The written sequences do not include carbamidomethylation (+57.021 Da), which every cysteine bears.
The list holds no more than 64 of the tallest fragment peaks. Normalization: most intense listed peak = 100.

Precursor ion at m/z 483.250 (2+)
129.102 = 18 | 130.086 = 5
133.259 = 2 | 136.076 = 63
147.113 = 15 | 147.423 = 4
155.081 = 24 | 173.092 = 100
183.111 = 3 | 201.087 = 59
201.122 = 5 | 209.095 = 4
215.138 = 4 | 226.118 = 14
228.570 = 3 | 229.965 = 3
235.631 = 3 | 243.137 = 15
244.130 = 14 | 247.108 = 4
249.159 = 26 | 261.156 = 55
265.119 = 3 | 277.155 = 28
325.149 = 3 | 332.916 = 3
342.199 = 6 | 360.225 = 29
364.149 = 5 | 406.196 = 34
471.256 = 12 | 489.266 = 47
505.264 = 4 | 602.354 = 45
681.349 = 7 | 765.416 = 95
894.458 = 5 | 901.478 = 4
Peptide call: AEYLEVNK (99%)
Mods: none; Calculated mass: 964.4866 Da; Backbone bonds with an ion: 7 of 7; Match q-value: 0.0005; Protein match: Heat shock protein 83 (LOC113496266, A0A7E5VSK5); Residues: 190-197; Precursor neutral mass: 964.485 Da
Peaks accounted for: 129.102 = y1-H2O+, 130.086 = y1-NH3+, 136.076 = imm. Y, 147.113 = y1+, 173.092 = a2+, 201.087 = b2+, 244.130 = y2-NH3+, 249.159 = int YL-CO, 261.156 = y2+, 277.155 = int YL, 360.225 = y3+, 364.149 = b3+, 406.196 = int EYL, 471.256 = y4-H2O+, 489.266 = y4+, 505.264 = int YLEV, 602.354 = y5+, 765.416 = y6+, 894.458 = y7+

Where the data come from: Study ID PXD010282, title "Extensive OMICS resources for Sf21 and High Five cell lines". The study's record names Spodoptera frugiperda and Trichoplusia ni. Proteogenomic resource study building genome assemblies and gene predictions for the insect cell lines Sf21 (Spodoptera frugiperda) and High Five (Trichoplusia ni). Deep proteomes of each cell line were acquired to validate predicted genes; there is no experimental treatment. The sample: strain: High Five; material: cells; extract: tryptic peptides, high pH reversed-phase prefractionated; method: MaxQuant Andromeda peak list, HCD FTMS. Proteolysis: trypsin. The software merged each recognised isotope cluster into one peak at charge 1.